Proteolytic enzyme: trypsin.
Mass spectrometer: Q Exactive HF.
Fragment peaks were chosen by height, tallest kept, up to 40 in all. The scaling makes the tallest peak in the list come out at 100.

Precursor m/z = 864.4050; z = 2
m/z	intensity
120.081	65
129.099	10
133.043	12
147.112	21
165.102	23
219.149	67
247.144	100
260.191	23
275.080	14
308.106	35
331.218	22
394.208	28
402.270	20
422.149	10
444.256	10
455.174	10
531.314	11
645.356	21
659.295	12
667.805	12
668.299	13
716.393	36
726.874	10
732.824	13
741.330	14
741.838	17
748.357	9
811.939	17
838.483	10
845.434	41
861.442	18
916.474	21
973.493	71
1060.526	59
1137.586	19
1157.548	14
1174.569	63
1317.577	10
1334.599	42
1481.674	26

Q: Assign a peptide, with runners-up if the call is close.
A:
  VFFC[Carbamidomethyl]NSGAEANEAALK [confident, 99%]

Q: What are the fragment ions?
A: 147.112 is y1, 402.270 is y4, 531.314 is y5, 645.356 is y6, 716.393 is y7, 845.434 is y8, 916.474 is y9, 973.493 is y10, 1060.526 is y11, 1174.569 is y12, 1334.599 is y13, 667.805 is y13²⁺, 1481.674 is y14, 741.330 is y14²⁺, 247.144 is b2, 394.208 is b3, 1157.548 is y12-NH3, 1317.577 is y13-NH3, 659.295 is y13-NH3²⁺, 732.824 is y14-NH3²⁺, 219.149 is a2, 275.080 is int. C[Carbamidomethyl]N, 308.106 is int. FC[Carbamidomethyl], 422.149 is int. FC[Carbamidomethyl]N, 455.174 is int. FFC[Carbamidomethyl], 120.081 is Imm-F, 133.043 is Imm-C(cam), 741.838 is y14²⁺ M+1

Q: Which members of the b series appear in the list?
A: b2 and b3.